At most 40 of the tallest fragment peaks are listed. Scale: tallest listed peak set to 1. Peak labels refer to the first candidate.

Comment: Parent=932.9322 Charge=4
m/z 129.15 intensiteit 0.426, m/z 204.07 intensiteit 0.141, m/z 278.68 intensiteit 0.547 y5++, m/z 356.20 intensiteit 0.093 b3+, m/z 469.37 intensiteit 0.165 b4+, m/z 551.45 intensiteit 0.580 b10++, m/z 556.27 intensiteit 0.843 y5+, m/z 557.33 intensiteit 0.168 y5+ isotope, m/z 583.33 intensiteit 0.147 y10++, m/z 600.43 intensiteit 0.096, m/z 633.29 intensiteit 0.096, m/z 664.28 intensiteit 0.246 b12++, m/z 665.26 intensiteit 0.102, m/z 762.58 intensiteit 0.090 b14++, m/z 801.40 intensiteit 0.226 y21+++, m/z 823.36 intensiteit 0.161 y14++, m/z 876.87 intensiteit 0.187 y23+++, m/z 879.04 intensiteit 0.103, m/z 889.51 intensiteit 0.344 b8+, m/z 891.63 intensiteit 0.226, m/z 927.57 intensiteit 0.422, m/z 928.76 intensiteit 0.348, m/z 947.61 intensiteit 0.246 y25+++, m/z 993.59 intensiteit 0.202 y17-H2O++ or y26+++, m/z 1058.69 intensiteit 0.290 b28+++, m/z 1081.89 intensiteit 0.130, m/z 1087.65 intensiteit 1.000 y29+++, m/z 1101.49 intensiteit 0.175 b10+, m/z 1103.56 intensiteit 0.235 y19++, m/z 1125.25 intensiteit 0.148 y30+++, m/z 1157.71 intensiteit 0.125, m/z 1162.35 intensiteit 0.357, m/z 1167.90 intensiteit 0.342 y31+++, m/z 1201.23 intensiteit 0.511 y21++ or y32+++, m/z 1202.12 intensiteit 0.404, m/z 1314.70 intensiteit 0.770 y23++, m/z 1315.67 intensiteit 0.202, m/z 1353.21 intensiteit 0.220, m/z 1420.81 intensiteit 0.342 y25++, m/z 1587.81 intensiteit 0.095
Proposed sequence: KVQIPVSHPDPEPVSDNEDDSYDEEVHDPRAGR (highly likely, 90%)
Molecular formula: C157H238N46O60; Precursor error: +0.3 ppm; Share of listed intensity explained: 70%; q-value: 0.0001; Protein match: Tight junction protein 1 (Tjp1, P39447); Organism: Mus musculus; Observed mass: 3727.700 Da; Stretches of unproven order: K1-V2, P5-H8, P9-D10, P11-E12, P13-V14, S15-D19, D20-D23, E24-D28, P29-R33

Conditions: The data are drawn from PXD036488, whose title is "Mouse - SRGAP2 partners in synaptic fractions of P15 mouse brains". Organism(s): Mus musculus. Experimental condition: strain: Swiss; material: brain synaptic membrane fraction; time: postnatal day 15; extract: co-immunoprecipitation, on-bead tryptic digest. Protein cleavage by trypsin. Precursors were fragmented using HCD; instrument: Orbitrap Fusion. Expect fragment mass errors of up to 0.5 m/z.